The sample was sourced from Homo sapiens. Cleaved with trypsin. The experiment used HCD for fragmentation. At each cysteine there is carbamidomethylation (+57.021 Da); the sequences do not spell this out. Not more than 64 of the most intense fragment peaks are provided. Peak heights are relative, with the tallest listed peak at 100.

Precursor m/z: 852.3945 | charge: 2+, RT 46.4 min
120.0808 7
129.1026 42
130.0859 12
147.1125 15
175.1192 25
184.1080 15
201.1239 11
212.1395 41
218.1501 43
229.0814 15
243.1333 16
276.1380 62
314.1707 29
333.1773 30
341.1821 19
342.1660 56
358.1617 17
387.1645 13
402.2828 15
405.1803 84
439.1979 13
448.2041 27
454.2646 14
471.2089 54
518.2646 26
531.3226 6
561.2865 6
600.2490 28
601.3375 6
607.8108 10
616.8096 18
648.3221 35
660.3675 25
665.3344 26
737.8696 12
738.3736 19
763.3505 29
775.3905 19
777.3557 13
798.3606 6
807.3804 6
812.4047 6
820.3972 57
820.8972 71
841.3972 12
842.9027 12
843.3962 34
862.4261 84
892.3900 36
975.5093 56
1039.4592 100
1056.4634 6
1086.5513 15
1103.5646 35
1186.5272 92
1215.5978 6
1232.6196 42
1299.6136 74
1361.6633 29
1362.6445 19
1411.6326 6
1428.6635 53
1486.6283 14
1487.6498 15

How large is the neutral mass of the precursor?
From (m/z − 1.00728) × 2 we get 1702.774 Da.

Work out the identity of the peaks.
147.1125 y1, 218.1501 y2, 333.1773 y3, 448.2041 y4, 561.2865 y5, 648.3221 y6, 763.3505 y7, 892.3900 y8, 1039.4592 y9, 1186.5272 y10, 1299.6136 y11, 1428.6635 y12, 276.1380 b2, 405.1803 b3, 518.2646 b4, 665.3344 b5, 812.4047 b6, 1056.4634 b8, 1486.6283 b12, 129.1026 y1-H2O, 130.0859 y1-NH3, 201.1239 y2-NH3, 1411.6326 y12-NH3, 212.1395 b2-CH4SO, 341.1821 b3-CH4SO, 454.2646 b4-CH4SO, 601.3375 b5-CH4SO, 820.3972 p-CH4SO++, 843.3962 p-H2O++, 243.1333 internal EL, 120.0808 F immonium, 820.8972 p-CH4SO++ isotope

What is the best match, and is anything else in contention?
1. M[Oxidation]KELFFEDSIDDAK 0.99

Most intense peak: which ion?
m/z 1039.4592 represents y9, namely the last 9 residues (FEDSIDDAK), charge 1+.

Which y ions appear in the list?
y1, y2, y3, y4, y5, y6, y7, y8, y9, y10, y11 and y12.